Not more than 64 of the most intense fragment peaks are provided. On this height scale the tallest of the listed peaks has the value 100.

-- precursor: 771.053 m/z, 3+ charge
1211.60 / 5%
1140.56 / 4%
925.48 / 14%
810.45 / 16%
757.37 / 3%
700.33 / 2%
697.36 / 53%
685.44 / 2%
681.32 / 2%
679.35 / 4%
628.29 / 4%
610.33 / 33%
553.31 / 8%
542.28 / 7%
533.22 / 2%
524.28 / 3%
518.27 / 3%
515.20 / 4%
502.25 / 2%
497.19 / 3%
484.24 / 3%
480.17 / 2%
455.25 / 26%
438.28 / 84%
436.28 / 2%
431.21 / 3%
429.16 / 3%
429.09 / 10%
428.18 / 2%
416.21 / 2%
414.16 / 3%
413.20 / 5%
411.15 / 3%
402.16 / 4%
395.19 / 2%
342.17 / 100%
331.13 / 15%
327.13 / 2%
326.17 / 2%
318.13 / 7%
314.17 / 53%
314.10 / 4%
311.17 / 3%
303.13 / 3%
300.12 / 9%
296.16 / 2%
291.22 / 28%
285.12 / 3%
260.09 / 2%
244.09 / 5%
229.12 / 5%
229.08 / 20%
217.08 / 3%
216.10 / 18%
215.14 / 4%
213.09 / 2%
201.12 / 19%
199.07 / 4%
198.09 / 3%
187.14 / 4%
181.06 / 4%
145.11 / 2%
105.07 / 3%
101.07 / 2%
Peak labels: {"y1 +K(itraq4)": 291.22, "y2 +F": 438.28, "y3 +D": 553.31, "y4 +G": 610.33, "y5 +S": 697.36, "y6 +L": 810.45, "y7 +D": 925.48, "y9 +SQ": 1140.56, "y10 +A": 1211.60, "b2 +(ac)-AD": 229.08, "b3 +I": 342.17, "b4 +L": 455.25, "b5 +S": 542.28, "b7 +QS": 757.37, "y5-H2O": 679.35, "y8-H2O++": 518.27, "a3": 314.17, "int. TL-CO": 187.14, "int. SQ-H2O": 198.09, "int. SE-H2O": 199.07, "int. LS": 201.12, "int. TL": 215.14, "int. SQ": 216.10, "int. SE": 217.08, "int. DI": 229.12, "int. QD": 244.09, "int. SGD": 260.09, "int. SQS-H2O": 285.12, "int. SET-H2O": 300.12, "int. SQS": 303.13, "int. SET": 318.13, "int. SQD": 331.13, "int. ASQD": 402.16, "int. LSQS": 416.21, "int. SETL": 431.21, "Q immonium": 101.07, "tag ion": 145.11}
Possible identities:
  (ac)-ADILSQSETLASQDLSGDFK(itraq4) - 99%
Intensity explained: 88%
Backbone bonds with an ion: 14 of 19
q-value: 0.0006
Organism: Homo sapiens
Residues whose order the peaks leave open: A1-D2, Q6-S7, E8-L10, S12-Q13

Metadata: Organism of origin: Homo sapiens. Quantitative proteomics comparing a metastatic clone of the colorectal cancer cell line HCT116 with its non-metastatic parent clone. Samples were iTRAQ 4-plex labelled (metastatic: 116/117. Enzyme used for proteolysis: trypsin. Acquisition instrument: LTQ Orbitrap Velos.